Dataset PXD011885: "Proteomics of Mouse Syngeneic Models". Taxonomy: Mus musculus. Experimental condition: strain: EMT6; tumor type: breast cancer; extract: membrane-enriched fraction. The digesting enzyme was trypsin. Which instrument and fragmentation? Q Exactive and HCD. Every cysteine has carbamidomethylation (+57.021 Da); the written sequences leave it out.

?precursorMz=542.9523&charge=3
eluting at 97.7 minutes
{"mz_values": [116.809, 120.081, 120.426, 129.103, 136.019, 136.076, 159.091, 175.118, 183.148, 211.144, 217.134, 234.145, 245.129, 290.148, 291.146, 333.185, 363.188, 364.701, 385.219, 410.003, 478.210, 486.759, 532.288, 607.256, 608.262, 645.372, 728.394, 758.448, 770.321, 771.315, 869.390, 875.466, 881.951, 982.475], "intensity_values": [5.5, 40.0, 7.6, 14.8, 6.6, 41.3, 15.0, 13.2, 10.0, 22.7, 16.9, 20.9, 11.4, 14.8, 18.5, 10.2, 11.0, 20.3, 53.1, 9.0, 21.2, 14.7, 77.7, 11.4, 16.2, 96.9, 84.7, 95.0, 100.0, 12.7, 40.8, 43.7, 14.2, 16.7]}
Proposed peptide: RIDFILVYEDESK [99%]
Mass error: +3.1 ppm
Cleavages seen: 9 of 12
Organism: Mus musculus
Residues the ladder does not order: R1-D3, S12-K13
Ion assignments: 234.145 -> y_2, 363.188 -> y_3, 478.210 -> y_4, 607.256 -> y_5, 770.321 -> y_6, 869.390 -> y_7, 982.475 -> y_8, 385.219 -> b_3, 532.288 -> b_4, 645.372 -> b_5, 129.103 -> y_1-18, 120.081 -> immonium F, 136.076 -> immonium Y